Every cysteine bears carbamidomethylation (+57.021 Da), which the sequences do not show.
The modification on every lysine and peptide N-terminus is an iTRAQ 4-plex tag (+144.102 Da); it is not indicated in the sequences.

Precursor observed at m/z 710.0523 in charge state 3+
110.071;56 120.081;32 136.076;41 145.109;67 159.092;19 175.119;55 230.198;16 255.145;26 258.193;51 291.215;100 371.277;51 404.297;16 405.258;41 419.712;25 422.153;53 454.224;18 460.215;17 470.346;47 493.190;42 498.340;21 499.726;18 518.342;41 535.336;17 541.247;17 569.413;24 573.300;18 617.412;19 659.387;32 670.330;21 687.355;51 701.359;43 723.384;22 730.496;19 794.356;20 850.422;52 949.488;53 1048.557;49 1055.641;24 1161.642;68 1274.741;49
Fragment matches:
y(1) +K: 291.22
y(2) +N: 405.26
y(3) +L: 518.34
y(4) +V: 617.41
y(5) +L: 730.50
b(3) +EDA: 460.22
b(4) +L: 573.30
b(5) +Q: 701.36
b(6)²⁺ +H: 419.71
b(7)²⁺ +C: 499.73
b(8)-H2O²⁺: 541.25
immonium H: 110.07
immonium W: 159.09
cleaved tag: 145.11
Best candidate: EDALQHCTWLLVLNK
Confidence: near certain, 99%
Formula: C90[13C]6H154N24[15N]2O26S; Intensity explained: 34%; From protein: Cation channel sperm-associated auxiliary subunit gamma 2 (Catsperg2, C6KI89); Taxon: Mus musculus; Precursor neutral mass: 2127.135 Da; Specificity: one end was not made by the enzyme; Order not shown by the fragments: E1-A3, T8-L10

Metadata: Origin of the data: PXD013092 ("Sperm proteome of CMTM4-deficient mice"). Organism(s): Mus musculus. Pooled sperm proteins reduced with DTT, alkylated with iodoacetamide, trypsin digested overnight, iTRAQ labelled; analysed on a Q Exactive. Sample details: material: sperm; itraq mix: Cmtm4 knockout and wild type. Proteins were proteolysed with trypsin. The instrument was Q Exactive.